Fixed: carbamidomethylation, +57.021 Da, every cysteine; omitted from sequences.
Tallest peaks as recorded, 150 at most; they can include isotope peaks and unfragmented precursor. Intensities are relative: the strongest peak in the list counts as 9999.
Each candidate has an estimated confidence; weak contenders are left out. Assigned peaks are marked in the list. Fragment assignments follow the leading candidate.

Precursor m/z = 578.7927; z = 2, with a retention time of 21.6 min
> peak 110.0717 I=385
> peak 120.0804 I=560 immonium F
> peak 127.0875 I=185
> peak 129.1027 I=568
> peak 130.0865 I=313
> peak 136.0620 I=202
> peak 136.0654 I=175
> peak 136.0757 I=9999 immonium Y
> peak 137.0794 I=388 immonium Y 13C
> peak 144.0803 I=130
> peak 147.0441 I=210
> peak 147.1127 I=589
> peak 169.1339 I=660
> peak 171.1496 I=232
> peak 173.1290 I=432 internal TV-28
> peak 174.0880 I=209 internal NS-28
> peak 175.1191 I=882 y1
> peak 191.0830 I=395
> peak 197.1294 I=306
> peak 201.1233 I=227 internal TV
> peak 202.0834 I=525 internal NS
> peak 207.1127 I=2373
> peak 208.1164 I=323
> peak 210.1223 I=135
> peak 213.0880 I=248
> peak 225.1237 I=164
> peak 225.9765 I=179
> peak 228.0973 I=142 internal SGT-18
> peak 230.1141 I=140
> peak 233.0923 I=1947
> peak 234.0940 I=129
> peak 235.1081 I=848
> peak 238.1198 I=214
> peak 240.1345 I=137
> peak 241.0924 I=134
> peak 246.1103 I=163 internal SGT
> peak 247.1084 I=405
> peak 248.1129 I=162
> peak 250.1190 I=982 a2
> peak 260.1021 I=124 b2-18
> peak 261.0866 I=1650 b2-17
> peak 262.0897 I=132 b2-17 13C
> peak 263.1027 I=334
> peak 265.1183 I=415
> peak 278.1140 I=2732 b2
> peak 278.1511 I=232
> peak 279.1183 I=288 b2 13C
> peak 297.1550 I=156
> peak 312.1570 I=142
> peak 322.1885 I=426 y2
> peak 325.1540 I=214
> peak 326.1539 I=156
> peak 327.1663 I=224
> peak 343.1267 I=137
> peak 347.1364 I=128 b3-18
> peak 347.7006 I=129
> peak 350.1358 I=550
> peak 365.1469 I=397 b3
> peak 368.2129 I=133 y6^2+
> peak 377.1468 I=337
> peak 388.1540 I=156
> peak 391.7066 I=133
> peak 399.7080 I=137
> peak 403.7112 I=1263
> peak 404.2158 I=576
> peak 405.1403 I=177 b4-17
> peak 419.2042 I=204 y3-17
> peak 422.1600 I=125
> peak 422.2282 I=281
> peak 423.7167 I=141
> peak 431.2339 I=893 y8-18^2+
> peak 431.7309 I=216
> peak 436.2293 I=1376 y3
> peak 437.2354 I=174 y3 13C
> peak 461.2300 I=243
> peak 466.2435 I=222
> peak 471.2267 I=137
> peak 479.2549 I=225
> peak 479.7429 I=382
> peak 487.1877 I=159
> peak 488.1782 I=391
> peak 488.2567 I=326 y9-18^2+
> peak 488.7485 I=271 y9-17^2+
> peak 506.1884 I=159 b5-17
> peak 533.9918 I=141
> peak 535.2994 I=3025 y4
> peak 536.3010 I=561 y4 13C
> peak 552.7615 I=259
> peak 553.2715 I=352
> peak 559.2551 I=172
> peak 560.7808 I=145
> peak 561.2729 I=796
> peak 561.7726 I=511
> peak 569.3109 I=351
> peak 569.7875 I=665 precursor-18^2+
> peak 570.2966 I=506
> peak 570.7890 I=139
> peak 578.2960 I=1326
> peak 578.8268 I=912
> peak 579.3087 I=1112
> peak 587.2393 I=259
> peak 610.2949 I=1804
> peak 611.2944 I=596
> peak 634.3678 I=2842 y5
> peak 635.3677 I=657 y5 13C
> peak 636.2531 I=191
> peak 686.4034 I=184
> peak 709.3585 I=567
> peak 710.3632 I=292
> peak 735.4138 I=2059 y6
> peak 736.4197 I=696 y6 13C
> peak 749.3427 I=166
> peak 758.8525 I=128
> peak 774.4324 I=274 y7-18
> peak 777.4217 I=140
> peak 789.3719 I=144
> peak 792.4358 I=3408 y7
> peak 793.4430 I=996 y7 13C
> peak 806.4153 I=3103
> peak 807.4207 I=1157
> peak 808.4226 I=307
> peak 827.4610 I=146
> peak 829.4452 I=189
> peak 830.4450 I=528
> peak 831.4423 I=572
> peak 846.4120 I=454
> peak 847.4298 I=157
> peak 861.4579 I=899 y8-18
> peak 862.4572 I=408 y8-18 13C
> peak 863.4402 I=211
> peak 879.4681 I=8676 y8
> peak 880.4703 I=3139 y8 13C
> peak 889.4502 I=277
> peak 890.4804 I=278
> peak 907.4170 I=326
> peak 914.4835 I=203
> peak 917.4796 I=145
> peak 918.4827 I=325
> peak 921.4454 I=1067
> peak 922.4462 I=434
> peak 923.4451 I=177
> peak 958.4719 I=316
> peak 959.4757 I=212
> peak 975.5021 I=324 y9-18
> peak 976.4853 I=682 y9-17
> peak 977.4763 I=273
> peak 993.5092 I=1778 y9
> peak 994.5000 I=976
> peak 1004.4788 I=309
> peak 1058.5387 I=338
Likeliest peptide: YNSGTVVNFR
How sure: almost certain
Mods: none
Elemental formula: C51H77N15O16
Monoisotopic mass: 1155.5673 Da
Precursor error: +3.1 ppm
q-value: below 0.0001
Precursor neutral mass: 1155.571 Da
Order not fixed by the main ion series: none

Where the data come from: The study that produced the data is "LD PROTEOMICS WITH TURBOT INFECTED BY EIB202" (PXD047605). The biological source of the sample is Scophthalmus maximus. Sample conditions: material: liver lipid droplets; time: 48 hours post-injection; treatment: PBS injection (control). Protein cleavage by trypsin. The spectra come from Q Exactive HF, and fragmentation was by HCD.